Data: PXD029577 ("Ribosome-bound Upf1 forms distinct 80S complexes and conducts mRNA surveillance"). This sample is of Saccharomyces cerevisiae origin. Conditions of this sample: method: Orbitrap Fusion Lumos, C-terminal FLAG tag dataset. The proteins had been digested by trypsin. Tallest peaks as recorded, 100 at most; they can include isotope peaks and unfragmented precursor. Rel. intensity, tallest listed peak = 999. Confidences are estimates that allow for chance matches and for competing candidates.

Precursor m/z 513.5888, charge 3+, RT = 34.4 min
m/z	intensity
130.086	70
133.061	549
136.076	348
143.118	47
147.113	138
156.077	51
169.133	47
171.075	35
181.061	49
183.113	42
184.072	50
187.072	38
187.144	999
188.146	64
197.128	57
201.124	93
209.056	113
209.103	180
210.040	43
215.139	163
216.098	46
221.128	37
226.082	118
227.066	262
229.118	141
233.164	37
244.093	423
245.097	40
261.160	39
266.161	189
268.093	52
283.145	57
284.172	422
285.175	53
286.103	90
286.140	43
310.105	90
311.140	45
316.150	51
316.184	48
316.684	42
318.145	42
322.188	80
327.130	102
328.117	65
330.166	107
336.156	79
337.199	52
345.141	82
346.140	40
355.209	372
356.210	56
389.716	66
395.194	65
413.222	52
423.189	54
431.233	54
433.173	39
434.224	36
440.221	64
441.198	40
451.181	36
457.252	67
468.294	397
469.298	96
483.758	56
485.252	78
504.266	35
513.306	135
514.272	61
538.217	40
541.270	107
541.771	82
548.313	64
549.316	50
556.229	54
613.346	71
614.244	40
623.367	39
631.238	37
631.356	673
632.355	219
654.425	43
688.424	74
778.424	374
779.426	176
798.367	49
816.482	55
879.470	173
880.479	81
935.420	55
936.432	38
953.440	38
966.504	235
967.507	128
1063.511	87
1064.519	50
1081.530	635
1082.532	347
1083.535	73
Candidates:
1) DQTIDSTFYLAHK (0.99)
Chemical formula: C69H103N17O23
Explained intensity: 76%
Bonds covered: 11 of 12
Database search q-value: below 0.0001
From protein: Protein NSG2 (NSG2, P53898)
Residues: 58-70
Species: Saccharomyces cerevisiae
Measured neutral mass: 1537.745 Da
Labelled peaks: 187.144 is int. TI-CO, 631.356 is y5, 1081.530 is y9, 244.093 is b2, 284.172 is y2, 468.294 is y4, 778.424 is y6, 355.209 is y3, 136.076 is imm(Y), 1082.532 is y9 isotope, 227.066 is b2-NH3, 966.504 is y8, 632.355 is y5 isotope, 266.161 is y2-H2O, 209.103 is int. AH, 779.426 is y6 isotope, 879.470 is y7, 215.139 is int. TI, 229.118 is int. ID, 147.113 is y1, 967.507 is y8 isotope, 226.082 is b2-H2O, 330.166 is int. TID, 541.270 is y9++, 327.130 is b3-H2O, 469.298 is y4 isotope, 201.124 is int. ID-CO, 541.771 is y9++ isotope, 345.141 is b3, 880.479 is y7 isotope, 322.188 is int. LAH, 336.156 is int. STF, 485.252 is int. YLAH, 1083.535 is y9 2nd isotope, 130.086 is y1-NH3, 389.716 is y6++, 328.117 is b3-NH3, 188.146 is int. TI-CO isotope, 283.145 is int. FY-CO, 197.128 is int. TI-H2O, 356.210 is y3 isotope, 483.758 is y8++, 556.229 is b5-NH3, 431.233 is y7-H2O++, 285.175 is y2 isotope, 337.199 is y3-H2O, 316.150 is int. IDS, 316.184 is y5++, 216.098 is a2, 311.140 is int. FY, 318.145 is int. STF-H2O, 245.097 is b2 isotope, 441.198 is b4-NH3, 451.181 is int. DSTF